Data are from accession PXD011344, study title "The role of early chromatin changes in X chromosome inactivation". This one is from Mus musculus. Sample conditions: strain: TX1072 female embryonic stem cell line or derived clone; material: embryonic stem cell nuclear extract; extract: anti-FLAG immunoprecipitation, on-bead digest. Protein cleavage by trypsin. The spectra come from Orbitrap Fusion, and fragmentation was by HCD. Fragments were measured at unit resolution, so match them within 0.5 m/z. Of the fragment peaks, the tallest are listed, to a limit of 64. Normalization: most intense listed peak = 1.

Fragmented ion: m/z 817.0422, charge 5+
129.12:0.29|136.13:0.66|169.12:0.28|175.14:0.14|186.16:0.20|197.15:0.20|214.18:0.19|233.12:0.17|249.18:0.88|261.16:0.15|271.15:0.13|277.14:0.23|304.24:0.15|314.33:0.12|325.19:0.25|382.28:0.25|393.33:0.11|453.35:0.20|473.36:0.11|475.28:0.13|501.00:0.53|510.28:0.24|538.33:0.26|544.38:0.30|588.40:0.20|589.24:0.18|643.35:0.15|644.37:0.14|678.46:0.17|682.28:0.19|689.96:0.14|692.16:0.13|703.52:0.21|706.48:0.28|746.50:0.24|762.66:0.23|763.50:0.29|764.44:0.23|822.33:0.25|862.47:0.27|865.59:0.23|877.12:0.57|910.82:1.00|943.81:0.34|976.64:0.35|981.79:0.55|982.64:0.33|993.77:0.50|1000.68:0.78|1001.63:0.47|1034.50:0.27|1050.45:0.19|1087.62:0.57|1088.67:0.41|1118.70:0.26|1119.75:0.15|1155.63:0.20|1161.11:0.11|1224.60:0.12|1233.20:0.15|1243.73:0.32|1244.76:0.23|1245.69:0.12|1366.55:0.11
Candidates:
1. YIPVQQGPVGVNVTYGGDHIPKSPFSVGVSPSLDLSKIK isolated at M+1 - 75%
2. YIPVQQGPVGVN(deam)VTYGGDHIPKSPFSVGVSPSLDLSKIK - 5%
3. another sequence or form - 20%
Neutral mass: 4080.175 Da (M+1 peak)
Matched peaks under the best match:
129.12:0.29 = y1-H2O|136.13:0.66 = Y immonium|169.12:0.28 = ?|175.14:0.14 = ?|186.16:0.20 = ?|197.15:0.20 = ?|214.18:0.19 = ?|233.12:0.17 = ?|249.18:0.88 = a2|261.16:0.15 = ?|271.15:0.13 = ?|277.14:0.23 = b2|304.24:0.15 = ?|314.33:0.12 = ?|325.19:0.25 = ?|382.28:0.25 = ?|393.33:0.11 = ?|453.35:0.20 = ?|473.36:0.11 = b4|475.28:0.13 = y4|501.00:0.53 = y9++|510.28:0.24 = ?|538.33:0.26 = ?|544.38:0.30 = y10++|588.40:0.20 = y5|589.24:0.18 = ?|643.35:0.15 = ?|644.37:0.14 = ?|678.46:0.17 = ?|682.28:0.19 = ?|689.96:0.14 = ?|692.16:0.13 = ?|703.52:0.21 = y6|706.48:0.28 = ?|746.50:0.24 = y21+++|762.66:0.23 = ?|763.50:0.29 = ?|764.44:0.23 = ?|822.33:0.25 = ?|862.47:0.27 = ?|865.59:0.23 = b8-H2O or b17++|877.12:0.57 = y25+++|910.82:1.00 = y26+++|943.81:0.34 = y27+++|976.64:0.35 = ?|981.79:0.55 = y28+++|982.64:0.33 = ?|993.77:0.50 = y19++|1000.68:0.78 = y9|1001.63:0.47 = y9 13C|1034.50:0.27 = ?|1050.45:0.19 = y20++|1087.62:0.57 = y10|1088.67:0.41 = y10 13C|1118.70:0.26 = y21++|1119.75:0.15 = ?|1155.63:0.20 = ?|1161.11:0.11 = b22++ or y34+++|1224.60:0.12 = ?|1233.20:0.15 = y24++|1243.73:0.32 = y12|1244.76:0.23 = y12 13C|1245.69:0.12 = ?|1366.55:0.11 = ?